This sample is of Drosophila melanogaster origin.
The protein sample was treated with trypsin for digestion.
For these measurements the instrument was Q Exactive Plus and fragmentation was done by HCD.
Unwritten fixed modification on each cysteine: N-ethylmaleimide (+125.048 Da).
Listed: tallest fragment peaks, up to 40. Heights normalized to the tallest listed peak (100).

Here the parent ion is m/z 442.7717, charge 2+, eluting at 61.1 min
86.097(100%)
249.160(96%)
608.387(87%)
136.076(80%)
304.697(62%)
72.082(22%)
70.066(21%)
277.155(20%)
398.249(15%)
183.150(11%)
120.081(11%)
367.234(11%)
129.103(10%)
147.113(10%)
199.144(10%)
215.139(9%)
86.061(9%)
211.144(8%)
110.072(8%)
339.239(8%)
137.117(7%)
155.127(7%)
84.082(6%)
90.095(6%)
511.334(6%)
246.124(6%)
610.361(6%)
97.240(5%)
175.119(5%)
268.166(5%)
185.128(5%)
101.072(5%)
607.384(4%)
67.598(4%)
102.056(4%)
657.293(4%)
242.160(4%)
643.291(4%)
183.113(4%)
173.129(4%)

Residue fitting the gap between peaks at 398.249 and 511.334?
The two peaks differ by 113.085; this matches leucine or isoleucine (L/I), residue mass 113.084.

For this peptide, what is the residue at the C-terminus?
Lysine, K.

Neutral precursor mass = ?
By the relation M = (m/z − 1.00728) × 2, M is 883.529 Da.

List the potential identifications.
  YLPIGVSK[+8.0142], probability 0.99

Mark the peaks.
- immonium P, 70.07
- immonium V, 72.08
- immonium L/I, 86.10
- immonium Y, 136.08
- y1-H2O, 137.12
- y1, 155.13
- internal LP-CO, 183.15
- internal LP, 211.14
- y2, 242.16
- a2, 249.16
- internal PIG, 268.17
- b2, 277.16
- y6(2+), 304.70
- internal PIGV, 367.23
- y4, 398.25
- y5, 511.33
- y6, 608.39